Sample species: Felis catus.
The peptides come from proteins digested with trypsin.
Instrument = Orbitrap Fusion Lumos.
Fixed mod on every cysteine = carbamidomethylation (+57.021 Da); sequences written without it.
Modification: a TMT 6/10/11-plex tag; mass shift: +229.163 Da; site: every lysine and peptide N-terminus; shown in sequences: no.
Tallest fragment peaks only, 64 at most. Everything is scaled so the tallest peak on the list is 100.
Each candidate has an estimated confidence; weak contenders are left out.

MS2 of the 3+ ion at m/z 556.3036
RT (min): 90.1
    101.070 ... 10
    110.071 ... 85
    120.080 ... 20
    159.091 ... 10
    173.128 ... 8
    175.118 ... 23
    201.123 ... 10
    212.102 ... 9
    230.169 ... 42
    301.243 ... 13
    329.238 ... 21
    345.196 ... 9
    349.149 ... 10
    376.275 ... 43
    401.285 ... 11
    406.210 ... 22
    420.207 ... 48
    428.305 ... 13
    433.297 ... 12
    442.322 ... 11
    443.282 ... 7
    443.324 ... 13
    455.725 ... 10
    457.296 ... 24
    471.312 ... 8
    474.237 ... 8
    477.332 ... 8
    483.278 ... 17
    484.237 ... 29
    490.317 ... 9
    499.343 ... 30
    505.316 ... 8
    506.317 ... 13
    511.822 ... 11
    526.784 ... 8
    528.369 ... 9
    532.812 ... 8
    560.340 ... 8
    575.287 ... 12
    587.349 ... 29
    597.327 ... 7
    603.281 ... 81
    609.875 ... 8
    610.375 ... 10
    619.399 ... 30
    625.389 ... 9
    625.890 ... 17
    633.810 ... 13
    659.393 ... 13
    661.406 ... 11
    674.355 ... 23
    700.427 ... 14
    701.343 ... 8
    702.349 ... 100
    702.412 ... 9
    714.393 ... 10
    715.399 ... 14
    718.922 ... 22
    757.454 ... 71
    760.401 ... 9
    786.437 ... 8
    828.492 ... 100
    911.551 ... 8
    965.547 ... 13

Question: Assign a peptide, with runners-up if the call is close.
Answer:
1) DEEVHAGLGELLR	very strong, 99%

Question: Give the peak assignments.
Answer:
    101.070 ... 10 [?]
    110.071 ... 85 [imm H]
    120.080 ... 20 [?]
    159.091 ... 10 [?]
    173.128 ... 8 [?]
    175.118 ... 23 [y1]
    201.123 ... 10 [?]
    212.102 ... 9 [?]
    230.169 ... 42 [tag ion]
    301.243 ... 13 [?]
    329.238 ... 21 [?]
    345.196 ... 9 [b1]
    349.149 ... 10 [?]
    376.275 ... 43 [?]
    401.285 ... 11 [y3]
    406.210 ... 22 [?]
    420.207 ... 48 [b5++]
    428.305 ... 13 [?]
    433.297 ... 12 [?]
    442.322 ... 11 [?]
    443.282 ... 7 [?]
    443.324 ... 13 [?]
    455.725 ... 10 [b6++]
    457.296 ... 24 [?]
    471.312 ... 8 [?]
    474.237 ... 8 [b2]
    477.332 ... 8 [?]
    483.278 ... 17 [y9++]
    484.237 ... 29 [b7++]
    490.317 ... 9 [?]
    499.343 ... 30 [?]
    505.316 ... 8 [?]
    506.317 ... 13 [?]
    511.822 ... 11 [?]
    526.784 ... 8 [?]
    528.369 ... 9 [?]
    532.812 ... 8 [y10++]
    560.340 ... 8 [?]
    575.287 ... 12 [a3]
    587.349 ... 29 [y5]
    597.327 ... 7 [?]
    603.281 ... 81 [b3]
    609.875 ... 8 [?]
    610.375 ... 10 [?]
    619.399 ... 30 [?]
    625.389 ... 9 [?]
    625.890 ... 17 [?]
    633.810 ... 13 [b10++]
    659.393 ... 13 [?]
    661.406 ... 11 [?]
    674.355 ... 23 [a4]
    700.427 ... 14 [y6]
    701.343 ... 8 [?]
    702.349 ... 100 [b4]
    702.412 ... 9 [?]
    714.393 ... 10 [?]
    715.399 ... 14 [?]
    718.922 ... 22 [?]
    757.454 ... 71 [y7]
    760.401 ... 9 [?]
    786.437 ... 8 [?]
    828.492 ... 100 [y8]
    911.551 ... 8 [?]
    965.547 ... 13 [y9]